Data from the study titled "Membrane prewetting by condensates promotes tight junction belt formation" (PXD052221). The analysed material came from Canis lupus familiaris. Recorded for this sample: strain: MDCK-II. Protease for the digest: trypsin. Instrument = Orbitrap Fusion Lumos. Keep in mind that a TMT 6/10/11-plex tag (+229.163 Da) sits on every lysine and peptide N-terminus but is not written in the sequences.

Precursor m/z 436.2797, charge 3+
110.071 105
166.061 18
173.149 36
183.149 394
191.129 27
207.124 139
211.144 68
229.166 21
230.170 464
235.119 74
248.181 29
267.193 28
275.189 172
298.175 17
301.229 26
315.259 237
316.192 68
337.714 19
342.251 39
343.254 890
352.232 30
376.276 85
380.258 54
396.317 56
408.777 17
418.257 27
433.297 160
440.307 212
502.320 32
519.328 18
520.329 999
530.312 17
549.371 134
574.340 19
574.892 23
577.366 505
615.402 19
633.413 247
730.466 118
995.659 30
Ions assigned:
| m/z | ion |
|---|---|
| 376.28 | y1 |
| 433.30 | y2 |
| 520.33 | y3 |
| 633.41 | y4 |
| 730.47 | y5 |
| 343.25 | b1 |
| 440.31 | b2 |
| 577.37 | b3 |
| 337.71 | b4^2 |
| 502.32 | y3-H2O |
| 615.40 | y4-H2O |
| 315.26 | a1 |
| 549.37 | a3 |
| 183.15 | PI-CO internal |
| 207.12 | PH-CO internal |
| 211.14 | PI internal |
| 235.12 | PH internal |
| 298.18 | PIS internal |
| 110.07 | Imm-H |
| 230.17 | whole tag |
Best match: IPHPISGK
Confidence: 0.99
PTMs: only the fixed ones; Formula: C55[13C]8H105N13[15N]2O14; Theoretical neutral mass: 1305.8175 Da; Share of listed intensity explained: 87%; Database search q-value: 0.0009; Protein match: ADP-ribose pyrophosphatase, mitochondrial (NUDT9, A0A8C0PYS4); Species: Canis lupus